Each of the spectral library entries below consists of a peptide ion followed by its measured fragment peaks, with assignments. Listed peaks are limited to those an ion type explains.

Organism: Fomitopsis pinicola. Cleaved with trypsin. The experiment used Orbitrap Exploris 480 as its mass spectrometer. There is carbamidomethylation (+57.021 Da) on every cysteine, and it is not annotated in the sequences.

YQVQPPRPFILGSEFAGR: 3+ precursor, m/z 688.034
<pre>
772.423,100 y14^2+
136.076,77 Y immonium
885.989,75 y16^2+
292.129,60 b2
836.451,42 y15^2+
827.942,15 y15-NH3^2+
275.103,13 b2-NH3
763.909,12 y14-NH3^2+
941.506,11 y17-NH3^2+
950.011,10 y17^2+
1194.627,9 y11 13C
391.198,8 b3
1193.615,8 y11
827.448,8 y15-H2O^2+
723.350,7 y7
175.120,7 y1
120.082,7 F immonium
723.893,6 y13^2+
228.135,6 int(QV)
450.244,4 y4
374.170,3 b3-NH3
</pre>
Posterior probability: 99%

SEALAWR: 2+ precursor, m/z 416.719
<pre>
616.357,100 y5
189.087,77 a2
217.082,54 b2
432.234,34 y3
545.313,31 y4
175.120,28 y1
288.119,14 b3
361.200,11 y2
258.124,8 int(AW)
159.093,8 W immonium
745.393,8 y6
</pre>
Posterior probability: 99%

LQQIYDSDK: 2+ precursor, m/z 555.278
<pre>
129.102,100 y1-H2O
851.386,66 y7-NH3
627.261,60 y5
242.150,55 b2
136.075,43 Y immonium
225.124,43 b2-NH3
349.173,35 y3
489.736,34 y8-H2O^2+
740.342,34 y6
147.114,33 y1
868.416,31 y7
850.388,26 y7-H2O
130.086,22 y1-NH3
</pre>
Posterior probability: 99%

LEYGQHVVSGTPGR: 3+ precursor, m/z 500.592
<pre>
629.323,100 y12^2+
215.139,94 a2
673.364,86 y7
574.292,71 y6
175.118,53 y1
772.430,40 y8
136.076,30 Y immonium
243.134,30 b2
909.495,18 y9
455.248,17 y9^2+
684.840,12 y13-H2O^2+
312.169,11 y3-NH3
329.192,10 y3
547.792,10 y11^2+
</pre>
Posterior probability: 99%